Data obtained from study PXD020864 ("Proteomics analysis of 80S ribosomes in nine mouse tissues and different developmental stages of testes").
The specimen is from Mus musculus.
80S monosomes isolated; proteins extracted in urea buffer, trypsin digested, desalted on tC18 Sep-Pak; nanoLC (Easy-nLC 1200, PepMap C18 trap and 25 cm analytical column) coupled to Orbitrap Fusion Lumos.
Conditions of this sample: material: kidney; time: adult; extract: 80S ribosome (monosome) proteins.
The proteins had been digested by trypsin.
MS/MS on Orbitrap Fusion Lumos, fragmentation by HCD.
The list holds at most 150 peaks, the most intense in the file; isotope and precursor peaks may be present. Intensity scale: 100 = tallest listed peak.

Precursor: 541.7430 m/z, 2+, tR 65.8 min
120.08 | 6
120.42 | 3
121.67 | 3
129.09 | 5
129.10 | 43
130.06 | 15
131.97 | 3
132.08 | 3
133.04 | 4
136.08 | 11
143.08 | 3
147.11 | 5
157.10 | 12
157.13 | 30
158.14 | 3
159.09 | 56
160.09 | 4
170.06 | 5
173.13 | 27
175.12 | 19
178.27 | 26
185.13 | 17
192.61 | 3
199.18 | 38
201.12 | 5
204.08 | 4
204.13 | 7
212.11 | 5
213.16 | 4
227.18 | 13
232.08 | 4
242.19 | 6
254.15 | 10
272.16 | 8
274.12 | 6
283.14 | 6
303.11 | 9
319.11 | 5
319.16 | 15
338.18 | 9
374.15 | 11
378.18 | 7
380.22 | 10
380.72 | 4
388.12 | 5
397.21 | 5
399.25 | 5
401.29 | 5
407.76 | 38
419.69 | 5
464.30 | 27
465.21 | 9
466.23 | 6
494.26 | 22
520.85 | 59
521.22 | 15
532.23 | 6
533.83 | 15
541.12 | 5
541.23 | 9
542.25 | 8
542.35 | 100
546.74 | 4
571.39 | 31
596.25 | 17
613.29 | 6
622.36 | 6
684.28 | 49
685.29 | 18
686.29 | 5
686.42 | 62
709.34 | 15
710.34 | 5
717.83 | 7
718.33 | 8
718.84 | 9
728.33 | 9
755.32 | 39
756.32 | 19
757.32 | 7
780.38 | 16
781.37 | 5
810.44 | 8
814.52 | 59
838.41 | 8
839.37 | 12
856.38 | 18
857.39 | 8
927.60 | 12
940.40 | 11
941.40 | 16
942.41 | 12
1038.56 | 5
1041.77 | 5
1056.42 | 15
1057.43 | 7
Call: (carb)-VC(cam)ALMSC(cam)AK
Certainty: low
Close rivals: n/a
Observed mass: 1081.471 Da
Fragment matches:
147.11: y1 +K
378.18: y3 +C(cam)A
465.21: y4 +S
596.25: y5 +M
709.34: y6 +L
780.38: y7 +A
940.40: y8 +C(cam)
143.08: b1 +(carb)-V
303.11: b2 +C(cam)
374.15: b3 +A
129.10: y1-H2O
201.12: y2-NH3
133.04: immonium C(cam)
710.34: y6 13C